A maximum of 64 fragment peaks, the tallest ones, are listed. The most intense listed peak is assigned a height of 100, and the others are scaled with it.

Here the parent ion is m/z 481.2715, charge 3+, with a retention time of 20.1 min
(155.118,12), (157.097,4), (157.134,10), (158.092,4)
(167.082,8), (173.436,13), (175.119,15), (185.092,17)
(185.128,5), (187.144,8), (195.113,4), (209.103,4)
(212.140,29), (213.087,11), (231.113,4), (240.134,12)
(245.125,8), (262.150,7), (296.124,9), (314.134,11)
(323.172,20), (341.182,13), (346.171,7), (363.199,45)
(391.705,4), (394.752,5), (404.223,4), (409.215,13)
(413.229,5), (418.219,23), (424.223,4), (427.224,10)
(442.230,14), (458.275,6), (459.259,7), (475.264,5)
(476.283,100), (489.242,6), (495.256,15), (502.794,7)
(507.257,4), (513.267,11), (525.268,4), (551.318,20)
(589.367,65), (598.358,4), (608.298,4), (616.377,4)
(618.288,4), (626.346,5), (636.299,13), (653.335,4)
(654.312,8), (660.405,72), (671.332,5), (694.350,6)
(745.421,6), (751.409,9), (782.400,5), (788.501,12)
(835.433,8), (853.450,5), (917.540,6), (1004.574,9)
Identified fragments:
ion	m/z
y1	175.119
y2	262.150
y3	363.199
y4	476.283
y5	589.367
y6	660.405
y7	788.501
y7^2	394.752
y8	917.540
y9	1004.574
y9^2	502.794
y10^2	551.318
b2	213.087
b3	341.182
b5	525.268
b6	654.312
b7	782.400
b7^2	391.705
b8	853.450
b8^2	427.224
y1-NH3	158.092
y2-NH3	245.125
y3-NH3	346.171
y4-H2O	458.275
y4-NH3	459.259
b3-H2O	323.172
b5-H2O	507.257
b6-H2O	636.299
b8-H2O	835.433
b8-H2O^2	418.219
a2	185.092
p-H2O^3	475.264
int(AI-CO)	157.134
int(AI)	185.128
int(PSE-H2O)	296.124
int(PSE)	314.134
int(KPSE)	442.230
int(PSEKA)	513.267
Peptide call: (+26)-EGKPSEKAILTSR
Match probability: 90%
Monoisotopic mass: 1440.7936 Da
Precursor mass error: -0.7 ppm
Matched intensity: 75%
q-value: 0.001
Organism: Clostridioides difficile
Order not fixed by the main ion series: E1-G2

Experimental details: Sample source (organism): Clostridioides difficile 630. Experimental condition: strain: 630; material: cell lysate; extract: RNA-bait pull-down eluate (streptavidin beads). Proteins were digested with trypsin. The peptide ions were fragmented by HCD; the mass spectrometer was Orbitrap Fusion.